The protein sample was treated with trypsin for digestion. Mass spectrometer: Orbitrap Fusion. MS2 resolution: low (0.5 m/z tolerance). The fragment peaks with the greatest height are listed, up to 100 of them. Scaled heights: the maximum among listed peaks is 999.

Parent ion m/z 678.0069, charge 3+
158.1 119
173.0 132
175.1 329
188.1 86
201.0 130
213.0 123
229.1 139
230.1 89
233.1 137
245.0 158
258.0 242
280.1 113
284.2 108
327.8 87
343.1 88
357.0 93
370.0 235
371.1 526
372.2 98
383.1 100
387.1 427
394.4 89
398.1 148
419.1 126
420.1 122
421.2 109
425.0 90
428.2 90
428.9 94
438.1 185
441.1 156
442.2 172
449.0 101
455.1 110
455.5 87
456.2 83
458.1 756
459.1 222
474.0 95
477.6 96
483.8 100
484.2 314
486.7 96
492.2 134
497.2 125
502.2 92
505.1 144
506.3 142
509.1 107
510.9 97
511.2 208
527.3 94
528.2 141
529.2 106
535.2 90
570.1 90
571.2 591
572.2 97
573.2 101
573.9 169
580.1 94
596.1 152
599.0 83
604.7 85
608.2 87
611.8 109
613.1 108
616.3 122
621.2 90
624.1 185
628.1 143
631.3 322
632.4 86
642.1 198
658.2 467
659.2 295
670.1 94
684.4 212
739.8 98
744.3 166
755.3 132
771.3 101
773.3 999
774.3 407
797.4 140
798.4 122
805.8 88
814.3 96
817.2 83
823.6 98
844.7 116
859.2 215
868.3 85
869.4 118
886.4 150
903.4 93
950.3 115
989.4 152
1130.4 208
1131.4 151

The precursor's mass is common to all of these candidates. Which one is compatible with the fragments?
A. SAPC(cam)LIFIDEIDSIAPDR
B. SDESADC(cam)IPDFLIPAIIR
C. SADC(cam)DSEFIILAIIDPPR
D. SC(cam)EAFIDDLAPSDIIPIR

Answer: A
Count of matched b and y ions: 11 for A, 5 for B, 2 for C and 4 for D.

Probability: 99%
Peaks accounted for: y7 773.3, y4 458.1, y5 571.2, y6 658.2, y3 387.1, y7 13C 774.3, y1 175.1, y4 13C 459.1, y10 1130.4, b6 642.1, b10^2 573.9, y4-NH3 441.1, y10 13C 1131.4, y8 886.4, y7-H2O 755.3, y8-NH3 869.4, b7-H2O 771.3, y5 13C 572.2, y8-H2O 868.3